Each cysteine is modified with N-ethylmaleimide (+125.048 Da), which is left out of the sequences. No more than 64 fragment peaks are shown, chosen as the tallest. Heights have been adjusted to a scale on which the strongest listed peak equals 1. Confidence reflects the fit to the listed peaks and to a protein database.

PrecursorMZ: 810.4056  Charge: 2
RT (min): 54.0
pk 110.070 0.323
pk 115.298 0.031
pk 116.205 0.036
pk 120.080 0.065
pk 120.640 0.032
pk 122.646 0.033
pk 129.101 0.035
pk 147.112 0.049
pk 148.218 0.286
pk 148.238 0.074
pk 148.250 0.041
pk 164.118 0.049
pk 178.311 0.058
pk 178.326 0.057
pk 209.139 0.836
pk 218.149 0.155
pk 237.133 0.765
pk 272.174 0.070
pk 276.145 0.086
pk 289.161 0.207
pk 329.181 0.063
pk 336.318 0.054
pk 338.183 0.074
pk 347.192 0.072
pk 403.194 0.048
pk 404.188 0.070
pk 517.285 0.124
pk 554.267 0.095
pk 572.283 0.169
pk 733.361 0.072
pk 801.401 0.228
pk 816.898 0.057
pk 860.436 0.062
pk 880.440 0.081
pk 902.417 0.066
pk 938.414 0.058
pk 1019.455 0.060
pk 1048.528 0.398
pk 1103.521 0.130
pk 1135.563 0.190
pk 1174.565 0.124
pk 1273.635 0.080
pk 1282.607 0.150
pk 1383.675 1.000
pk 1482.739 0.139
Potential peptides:
* HVTFSPAFSEAVEAK, probability 0.99
Theoretical neutral mass: 1618.7991 Da
Mass error: -1.5 ppm
Explained intensity: 77%
Backbone bonds with an ion: 12 of 14
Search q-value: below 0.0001
Measured neutral mass: 1618.797 Da
Peak annotations: y1 (147.112); y2 (218.149); y3 (347.192); y7 (733.361); y8 (880.440); y10 (1048.528); y11 (1135.563); y12 (1282.607); y13 (1383.675); y14 (1482.739); b2 (237.133); b3 (338.183); b5 (572.283); b10 (1103.521); b11 (1174.565); b12 (1273.635); y1-H2O (129.101); y3-H2O (329.181); b5-H2O (554.267); a2 (209.139); p-H2O++ (801.401); int. FSPA (403.194); Imm-H (110.070); Imm-F (120.080)

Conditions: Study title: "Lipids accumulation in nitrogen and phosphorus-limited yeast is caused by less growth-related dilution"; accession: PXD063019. Organisms in this study: Yarrowia lipolytica and Rhodotorula toruloides. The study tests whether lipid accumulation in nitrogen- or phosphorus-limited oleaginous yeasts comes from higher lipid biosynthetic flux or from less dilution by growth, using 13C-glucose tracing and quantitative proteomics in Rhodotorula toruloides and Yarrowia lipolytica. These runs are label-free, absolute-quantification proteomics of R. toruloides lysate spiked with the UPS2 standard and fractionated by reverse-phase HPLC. The sample: strain: IFO0880; material: cells; method: label-free data-dependent acquisition, Orbitrap Fusion Lumos. Enzymatic digestion was performed using trypsin. Peptide fragmentation: HCD.